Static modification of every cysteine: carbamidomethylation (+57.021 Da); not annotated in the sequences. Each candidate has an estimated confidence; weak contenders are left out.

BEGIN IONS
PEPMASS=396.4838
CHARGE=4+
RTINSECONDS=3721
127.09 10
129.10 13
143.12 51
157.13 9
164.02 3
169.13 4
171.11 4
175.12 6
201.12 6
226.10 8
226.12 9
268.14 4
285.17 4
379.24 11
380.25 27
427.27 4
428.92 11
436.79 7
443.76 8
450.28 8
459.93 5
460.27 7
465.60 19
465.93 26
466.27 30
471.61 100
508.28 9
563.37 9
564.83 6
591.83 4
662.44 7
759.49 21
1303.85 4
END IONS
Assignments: 175.12 = y1; 379.24 = y6^2; 443.76 = y7^2; 508.28 = y8^2; 564.83 = y9^2; 428.92 = y10^3; 471.61 = y11^3; 171.11 = b2; 143.12 = a2; 285.17 = int QR
Suggested sequence: GLQRIEELERLAR [0.99]
Molecular formula: C67H119N23O21
Precursor error: +6.9 ppm
Intensity explained: 47%
Bond coverage: 7 of 12
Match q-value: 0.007
Protein: Titin (TTN, A0ABM5EUM0)
Protein's organism: Pogona vitticeps

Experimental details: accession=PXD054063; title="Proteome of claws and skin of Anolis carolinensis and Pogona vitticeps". Species in the dataset: Anolis carolinensis and Pogona vitticeps. The sample: material: back skin. Protein digestion was performed with trypsin. Fragmentation: HCD; instrument: Orbitrap Exploris 480.